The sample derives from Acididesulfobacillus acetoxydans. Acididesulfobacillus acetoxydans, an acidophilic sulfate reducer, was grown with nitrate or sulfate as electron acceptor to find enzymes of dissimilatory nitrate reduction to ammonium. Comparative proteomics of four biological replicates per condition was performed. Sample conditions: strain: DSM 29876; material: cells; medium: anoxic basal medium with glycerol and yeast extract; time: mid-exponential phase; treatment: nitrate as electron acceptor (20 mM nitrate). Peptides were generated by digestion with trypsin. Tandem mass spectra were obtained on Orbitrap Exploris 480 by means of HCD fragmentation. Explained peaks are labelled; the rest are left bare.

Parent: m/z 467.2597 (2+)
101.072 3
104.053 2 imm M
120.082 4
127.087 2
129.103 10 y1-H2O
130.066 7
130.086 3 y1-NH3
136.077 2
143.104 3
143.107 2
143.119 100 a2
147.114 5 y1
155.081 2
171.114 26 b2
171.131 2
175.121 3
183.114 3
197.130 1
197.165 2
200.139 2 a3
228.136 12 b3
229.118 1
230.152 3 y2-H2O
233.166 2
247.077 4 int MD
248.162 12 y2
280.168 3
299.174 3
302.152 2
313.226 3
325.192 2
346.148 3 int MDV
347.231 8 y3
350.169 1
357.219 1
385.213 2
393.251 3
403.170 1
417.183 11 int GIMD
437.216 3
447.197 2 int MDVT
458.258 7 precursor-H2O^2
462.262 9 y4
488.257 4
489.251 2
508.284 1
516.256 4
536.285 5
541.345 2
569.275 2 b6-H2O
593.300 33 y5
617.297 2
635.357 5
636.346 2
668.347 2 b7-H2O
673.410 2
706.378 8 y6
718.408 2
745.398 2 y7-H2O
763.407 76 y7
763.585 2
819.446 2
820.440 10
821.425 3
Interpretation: GLGIMDVTK (almost certain, 99%)
Modifications: none; Chemical formula: C40H72N10O13S; Matched intensity: 75%; Backbone bonds with an ion: 7 of 8; Measured neutral mass: 932.505 Da